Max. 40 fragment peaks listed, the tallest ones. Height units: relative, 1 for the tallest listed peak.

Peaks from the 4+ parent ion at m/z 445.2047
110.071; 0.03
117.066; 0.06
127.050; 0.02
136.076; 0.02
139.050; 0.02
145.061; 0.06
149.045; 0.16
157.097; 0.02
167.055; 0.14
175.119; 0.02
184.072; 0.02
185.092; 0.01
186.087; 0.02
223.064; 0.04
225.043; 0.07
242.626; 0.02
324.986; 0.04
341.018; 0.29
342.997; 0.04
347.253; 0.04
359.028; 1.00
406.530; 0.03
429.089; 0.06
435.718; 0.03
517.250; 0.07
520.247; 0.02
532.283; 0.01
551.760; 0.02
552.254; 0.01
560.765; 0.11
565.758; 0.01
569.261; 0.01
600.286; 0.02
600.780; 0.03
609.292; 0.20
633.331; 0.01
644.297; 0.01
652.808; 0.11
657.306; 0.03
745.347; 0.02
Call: GSGSGQSPSYGRHGSGSGR - 99%
Formula: C69H108N28O28 | Theoretical neutral mass: 1776.7888 Da | Precursor mass error: +0.5 ppm | Share of listed intensity explained: 31% | Backbone bonds with an ion: 10 of 18 | From protein: Hornerin (HRNR, Q86YZ3) | Organism: Homo sapiens | Precursor neutral mass: 1776.790 Da | Order not fixed by the main ion series: G1-S2, G3-S4, G5-Q6, G11-R12, G14-G18
Fragment ions: 110.071 imm H | 117.066 a2+ | 127.050 b2-H2O+ | 136.076 imm Y | 145.061 b2+ | 175.119 y1+ | 184.072 b3-H2O+ | 406.530 y12+++ | 435.718 y9++ | 517.250 y10++ | 520.247 y6+ | 551.760 y11-H2O++ | 560.765 y11++ | 600.286 y12-H2O++ | 600.780 y12-NH3++ | 609.292 y12++ | 644.297 y13-NH3++ | 652.808 y13++ | 657.306 y7+ | 745.347 y15++

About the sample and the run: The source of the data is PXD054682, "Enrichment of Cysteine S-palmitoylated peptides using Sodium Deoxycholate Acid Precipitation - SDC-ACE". The study's record names Acyrthosiphon pisum and Mus musculus. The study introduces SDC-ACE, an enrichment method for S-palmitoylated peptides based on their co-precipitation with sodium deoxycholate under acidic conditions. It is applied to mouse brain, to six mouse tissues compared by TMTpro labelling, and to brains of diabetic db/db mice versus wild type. The sample: material: tissue membrane protein fraction (pooled TMT mix of six tissues); tmt channels: kidney, heart, brain, liver, brown adipose tissue, white adipose tissue (2 replicates each), tissue mixture; extract: SDC-ACE enriched de-palmitoylated peptides; method: TMTpro labelling, high pH RP fractionation, Orbitrap Exploris 480, HCD; fraction: high pH fraction 03. The proteins were cleaved with trypsin. Fragmentation technique: HCD.